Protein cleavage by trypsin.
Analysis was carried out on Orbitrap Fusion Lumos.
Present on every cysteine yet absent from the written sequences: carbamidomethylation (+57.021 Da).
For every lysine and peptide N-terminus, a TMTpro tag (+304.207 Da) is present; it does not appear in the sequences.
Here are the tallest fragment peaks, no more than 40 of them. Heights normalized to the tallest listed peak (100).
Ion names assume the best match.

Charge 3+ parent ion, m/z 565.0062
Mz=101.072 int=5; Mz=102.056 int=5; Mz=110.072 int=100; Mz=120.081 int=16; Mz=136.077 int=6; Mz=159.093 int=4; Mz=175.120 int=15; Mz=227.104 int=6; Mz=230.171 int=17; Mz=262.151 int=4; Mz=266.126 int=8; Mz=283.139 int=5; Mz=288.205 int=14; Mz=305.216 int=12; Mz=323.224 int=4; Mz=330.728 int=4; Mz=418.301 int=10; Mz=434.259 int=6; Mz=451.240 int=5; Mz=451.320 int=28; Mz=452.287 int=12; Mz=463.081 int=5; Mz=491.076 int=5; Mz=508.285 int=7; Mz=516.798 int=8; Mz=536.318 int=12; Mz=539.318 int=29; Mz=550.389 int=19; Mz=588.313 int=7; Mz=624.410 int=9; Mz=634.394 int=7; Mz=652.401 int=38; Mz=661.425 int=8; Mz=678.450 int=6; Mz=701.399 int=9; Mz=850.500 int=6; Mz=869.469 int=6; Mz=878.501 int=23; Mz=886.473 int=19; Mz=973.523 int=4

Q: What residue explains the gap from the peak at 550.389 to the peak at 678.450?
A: Delta = 128.061; match: glutamine (Q) (residue mass 128.059).

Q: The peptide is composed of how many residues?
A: Length: 9 residues.

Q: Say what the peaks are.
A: 451.320 (y1+); 550.389 (y2+); 678.450 (y3+); 452.287 (b1+); 539.318 (b2+); 652.401 (b3+); 878.501 (b5+); 508.285 (b6++); 661.425 (y3-NH3+); 634.394 (b3-H2O+); 624.410 (a3+); 850.500 (a5+); 227.104 (int(PE)); 266.126 (int(HQ)); 101.072 (immonium Q); 102.056 (immonium E); 110.072 (immonium H); 120.081 (immonium F); 305.216 (cleaved tag)

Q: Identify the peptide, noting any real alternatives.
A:
1) FSLPEHQVK	firm, 99%

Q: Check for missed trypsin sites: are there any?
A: Missed sites: 0.

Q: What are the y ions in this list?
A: y1, y2 and y3.